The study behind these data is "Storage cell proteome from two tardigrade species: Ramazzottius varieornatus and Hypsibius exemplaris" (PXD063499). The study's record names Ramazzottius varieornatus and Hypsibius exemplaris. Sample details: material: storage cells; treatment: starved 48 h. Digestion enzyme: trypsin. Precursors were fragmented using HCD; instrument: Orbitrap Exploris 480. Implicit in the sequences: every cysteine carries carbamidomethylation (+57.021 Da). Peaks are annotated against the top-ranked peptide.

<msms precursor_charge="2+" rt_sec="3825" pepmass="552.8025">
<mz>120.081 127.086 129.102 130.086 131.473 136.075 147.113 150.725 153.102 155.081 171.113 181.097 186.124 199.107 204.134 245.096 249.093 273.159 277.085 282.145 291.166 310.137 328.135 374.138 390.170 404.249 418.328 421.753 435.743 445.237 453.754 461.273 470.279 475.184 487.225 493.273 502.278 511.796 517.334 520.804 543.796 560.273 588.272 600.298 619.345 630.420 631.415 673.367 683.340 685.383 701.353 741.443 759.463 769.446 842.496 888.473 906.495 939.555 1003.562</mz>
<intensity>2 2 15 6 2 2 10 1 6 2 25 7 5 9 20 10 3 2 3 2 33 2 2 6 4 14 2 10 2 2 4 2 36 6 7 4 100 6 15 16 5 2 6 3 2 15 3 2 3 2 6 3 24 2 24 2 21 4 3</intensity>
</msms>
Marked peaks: {"129.10": "y(1)-18", "130.09": "y(1)-17", "147.11": "y(1)", "171.11": "a(2)", "181.10": "b(2)-18", "186.12": "y(2)-18", "199.11": "b(2)", "204.13": "y(2)", "245.10": "int PM(ox)", "273.16": "y(3)-18", "277.09": "int M(ox)E", "282.15": "b(3)-64", "291.17": "y(3)", "328.14": "b(3)-18", "374.14": "int PM(ox)E", "390.17": "int M(ox)EL", "404.25": "y(4)", "421.75": "y(8)-64(2+)", "445.24": "y(8)-17(2+)", "453.75": "y(8)(2+)", "470.28": "y(9)-64(2+)", "475.18": "b(4)", "487.23": "int PM(ox)EL", "493.27": "y(9)-18(2+)", "502.28": "y(9)(2+)", "517.33": "y(5)", "520.80": "prec-64(2+)", "543.80": "prec-18(2+)", "560.27": "a(5)", "588.27": "b(5)", "630.42": "y(6)", "683.34": "b(6)-18", "701.35": "b(6)", "741.44": "y(7)-18", "759.46": "y(7)", "842.50": "y(8)-64", "906.50": "y(8)", "939.56": "y(9)-64", "1003.56": "y(9)"}
Peptide matches:
1. TPM(ox)ELLLSGK (99%)
Calculated monoisotopic mass: 1103.5896 Da
Matched intensity: 91%
Source protein: Hemerythrin-like domain-containing protein (RvY_17842-1, A0A1D1W3T7)
Protein positions: 219-228
Stretches of unproven order: none